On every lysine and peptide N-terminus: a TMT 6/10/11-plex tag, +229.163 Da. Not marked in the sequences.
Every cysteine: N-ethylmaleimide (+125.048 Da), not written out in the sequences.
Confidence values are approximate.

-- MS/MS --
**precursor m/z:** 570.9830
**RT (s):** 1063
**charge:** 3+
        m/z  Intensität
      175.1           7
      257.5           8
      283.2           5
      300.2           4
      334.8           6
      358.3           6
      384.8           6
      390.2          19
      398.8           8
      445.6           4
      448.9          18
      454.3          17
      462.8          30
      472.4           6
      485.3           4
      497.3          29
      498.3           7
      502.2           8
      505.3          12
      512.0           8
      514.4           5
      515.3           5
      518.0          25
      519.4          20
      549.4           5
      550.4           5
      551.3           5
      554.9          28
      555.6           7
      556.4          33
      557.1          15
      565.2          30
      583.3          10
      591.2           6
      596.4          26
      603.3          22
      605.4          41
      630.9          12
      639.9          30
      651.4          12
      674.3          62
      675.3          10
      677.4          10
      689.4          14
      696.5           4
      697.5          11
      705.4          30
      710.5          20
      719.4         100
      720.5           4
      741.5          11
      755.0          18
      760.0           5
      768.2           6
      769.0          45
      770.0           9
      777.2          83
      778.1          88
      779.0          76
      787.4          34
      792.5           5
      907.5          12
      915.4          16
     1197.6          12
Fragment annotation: 175.1 y1 +R; 502.2 y3 +CV; 603.3 y4 +T; 674.3 y5 +A; 787.4 y6 +I; 915.4 y7 +Q; 1197.6 y10 +PGQ; 677.4 y11^2 +R; 358.3 b1 +Q; 514.4 b2 +R; 334.8 b4^2 +PG; 398.8 b5^2 +Q; 462.8 b6^2 +Q; 519.4 b7^2 +I; 554.9 b8^2 +A; 605.4 b9^2 +T; 719.4 b10^2 +C; 769.0 b11^2 +V; 485.3 y3-17; 497.3 b2-17; 651.4 b4-17; 596.4 b9-18^2; 710.5 b10-18^2; 760.0 b11-18^2; 583.3 a3; 565.2 precursor-18^3; 498.3 b2-17+i; 675.3 y5+i
Peptide call: QRPGQQIATCVR (0.99)
Modified residues: only the fixed ones
Molecular formula: C69[13C]4H124N23[15N]O21S
Mass error: +4.3 ppm
Explained intensity: 50%
Protein match: Cold shock domain-containing protein E1 (Csde1, Q91W50)
Protein positions: 497-508
Organism: Mus musculus

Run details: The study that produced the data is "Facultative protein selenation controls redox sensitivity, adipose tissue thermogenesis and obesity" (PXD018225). The sample originates from Mus musculus. Enzyme: trypsin. Mass spectrometer LTQ Orbitrap Velos, fragmentation CID. Fragments were measured at unit resolution, so match them within 0.5 m/z.